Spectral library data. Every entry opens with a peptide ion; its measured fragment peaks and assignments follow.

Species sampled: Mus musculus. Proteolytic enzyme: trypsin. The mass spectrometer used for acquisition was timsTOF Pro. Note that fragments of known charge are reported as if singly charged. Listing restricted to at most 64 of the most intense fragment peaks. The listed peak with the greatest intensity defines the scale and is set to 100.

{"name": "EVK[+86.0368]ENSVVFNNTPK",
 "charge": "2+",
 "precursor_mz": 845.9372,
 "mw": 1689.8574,
 "data": [[229.115, 1, "b2"], [243.154, 2], [286.119, 1], [344.182, 3], [393.111, 1], [425.248, 3], [443.254, 6, "b3"], [459.252, 3, "y4"], [511.093, 1], [536.271, 1], [554.276, 3, "b4-H2O"], [572.298, 3, "b4"], [573.674, 2], [579.792, 2], [584.219, 1], [587.284, 1], [593.261, 1], [644.805, 1], [655.247, 1], [659.310, 1], [669.325, 2], [686.338, 3, "b5"], [695.339, 1], [707.869, 2], [720.364, 15, "y6"], [722.344, 1], [729.297, 1], [755.365, 2, "b6-H2O"], [767.367, 1], [770.014, 1], [774.371, 4], [794.338, 2], [796.416, 2], [819.436, 18, "y7"], [827.925, 2], [828.441, 3], [836.837, 2], [836.928, 3, "p-H2O^2+"], [847.919, 3], [854.428, 3, "b7-H2O"], [872.427, 3, "b7"], [918.504, 7, "y8"], [954.493, 2, "b8-NH3"], [971.509, 2, "b8"], [985.447, 1], [1001.460, 1], [1005.539, 3, "y9"], [1039.496, 1], [1119.575, 12, "y10"], [1125.489, 1], [1248.611, 5, "y11"], [1447.698, 2, "b12"], [1462.757, 16, "y12"], [1611.654, 2], [1656.831, 6], [1673.836, 16], [1690.864, 100, "p"], [1695.907, 3]]}
Confidence: fairly confident, 90%